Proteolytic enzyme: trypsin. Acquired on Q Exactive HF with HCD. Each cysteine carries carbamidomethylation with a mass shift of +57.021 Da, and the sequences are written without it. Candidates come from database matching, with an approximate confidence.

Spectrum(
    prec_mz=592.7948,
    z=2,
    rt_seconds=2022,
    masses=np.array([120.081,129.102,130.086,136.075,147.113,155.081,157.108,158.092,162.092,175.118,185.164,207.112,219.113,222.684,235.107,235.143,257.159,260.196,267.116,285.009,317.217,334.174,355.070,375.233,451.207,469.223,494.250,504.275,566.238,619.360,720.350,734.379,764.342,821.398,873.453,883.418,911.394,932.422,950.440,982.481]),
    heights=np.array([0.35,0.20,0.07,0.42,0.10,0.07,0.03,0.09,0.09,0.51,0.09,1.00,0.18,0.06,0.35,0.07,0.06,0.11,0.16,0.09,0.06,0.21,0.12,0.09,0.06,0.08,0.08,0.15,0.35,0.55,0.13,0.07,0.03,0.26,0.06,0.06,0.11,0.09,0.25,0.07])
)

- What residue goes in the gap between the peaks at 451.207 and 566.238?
  The observed gap, 115.031, agrees with the residue mass of aspartate (D), 115.027.

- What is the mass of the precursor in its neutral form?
  It comes to 1183.575 Da, via (m/z − 1.00728) × 2.

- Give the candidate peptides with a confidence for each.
  YMRDPTFVR 0.99

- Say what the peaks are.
  y1 at 175.118, y5 at 619.360, y6 at 734.379, b3 at 451.207, b4 at 566.238, b6 at 764.342, b7 at 911.394, y1-H2O at 157.108, y1-NH3 at 158.092, y2-NH3 at 257.159, y7-NH3 at 873.453, a2 at 267.116, imm. F at 120.081, imm. Y at 136.075

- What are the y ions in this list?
  y1, y5 and y6.

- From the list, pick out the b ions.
  b3, b4, b6 and b7.

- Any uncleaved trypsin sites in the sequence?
  Yes, 1: after R3.